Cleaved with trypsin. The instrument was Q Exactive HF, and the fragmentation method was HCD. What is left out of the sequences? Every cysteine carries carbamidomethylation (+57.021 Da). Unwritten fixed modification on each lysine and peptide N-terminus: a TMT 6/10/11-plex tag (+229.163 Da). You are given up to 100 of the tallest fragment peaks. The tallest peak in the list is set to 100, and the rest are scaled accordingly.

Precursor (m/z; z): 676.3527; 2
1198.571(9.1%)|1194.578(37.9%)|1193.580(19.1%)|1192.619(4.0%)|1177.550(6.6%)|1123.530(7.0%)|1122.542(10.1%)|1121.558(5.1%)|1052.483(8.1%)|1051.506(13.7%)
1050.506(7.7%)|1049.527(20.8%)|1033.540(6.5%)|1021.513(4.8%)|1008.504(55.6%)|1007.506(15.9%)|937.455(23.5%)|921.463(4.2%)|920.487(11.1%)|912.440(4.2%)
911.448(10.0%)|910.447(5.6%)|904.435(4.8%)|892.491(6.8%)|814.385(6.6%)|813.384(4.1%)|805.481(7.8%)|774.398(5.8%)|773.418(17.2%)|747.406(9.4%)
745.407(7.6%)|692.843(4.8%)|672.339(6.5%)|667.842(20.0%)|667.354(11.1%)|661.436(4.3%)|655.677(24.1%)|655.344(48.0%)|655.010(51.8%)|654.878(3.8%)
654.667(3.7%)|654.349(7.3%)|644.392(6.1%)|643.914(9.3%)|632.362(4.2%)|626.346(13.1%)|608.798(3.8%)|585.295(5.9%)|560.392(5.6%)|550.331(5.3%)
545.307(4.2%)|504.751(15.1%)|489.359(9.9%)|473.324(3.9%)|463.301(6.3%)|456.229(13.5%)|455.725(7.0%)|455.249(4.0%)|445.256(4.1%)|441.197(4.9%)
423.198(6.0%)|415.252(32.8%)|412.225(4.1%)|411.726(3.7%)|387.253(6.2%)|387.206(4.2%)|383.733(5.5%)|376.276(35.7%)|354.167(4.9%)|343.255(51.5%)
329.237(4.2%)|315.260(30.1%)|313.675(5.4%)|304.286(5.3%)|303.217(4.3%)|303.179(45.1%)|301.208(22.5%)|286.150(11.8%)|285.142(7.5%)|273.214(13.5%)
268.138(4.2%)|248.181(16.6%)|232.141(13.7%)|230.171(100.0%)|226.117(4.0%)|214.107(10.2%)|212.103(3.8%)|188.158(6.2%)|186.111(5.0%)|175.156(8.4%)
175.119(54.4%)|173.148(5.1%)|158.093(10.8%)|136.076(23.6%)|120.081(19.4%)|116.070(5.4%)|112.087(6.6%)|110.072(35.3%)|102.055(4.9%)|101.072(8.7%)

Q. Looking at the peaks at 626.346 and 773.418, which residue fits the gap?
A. Difference 147.072, in line with phenylalanine (F) (residue mass 147.068).

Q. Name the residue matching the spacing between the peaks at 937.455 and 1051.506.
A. A gap of 114.051 fits asparagine (N), residue mass 114.043.

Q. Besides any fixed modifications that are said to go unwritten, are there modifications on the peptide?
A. No modification to report.

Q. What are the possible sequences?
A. ANPNFFEQR (0.99)

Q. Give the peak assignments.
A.
m/z 101.072: immonium Q
m/z 102.055: immonium E
m/z 112.087: immonium R-NH3
m/z 120.081: immonium F
m/z 158.093: y1-NH3
m/z 175.119: y1
m/z 230.171: tag ion
m/z 273.214: a1
m/z 286.150: y2-NH3
m/z 301.208: b1
m/z 303.179: y2
m/z 387.253: a2
m/z 415.252: b2
m/z 626.346: b4
m/z 667.354: precursor-H2O^2
m/z 667.842: precursor-NH3^2
m/z 773.418: b5
m/z 892.491: a6
m/z 920.487: b6
m/z 937.455: y7
m/z 1049.527: b7
m/z 1051.506: y8

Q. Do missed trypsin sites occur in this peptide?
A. Zero missed sites.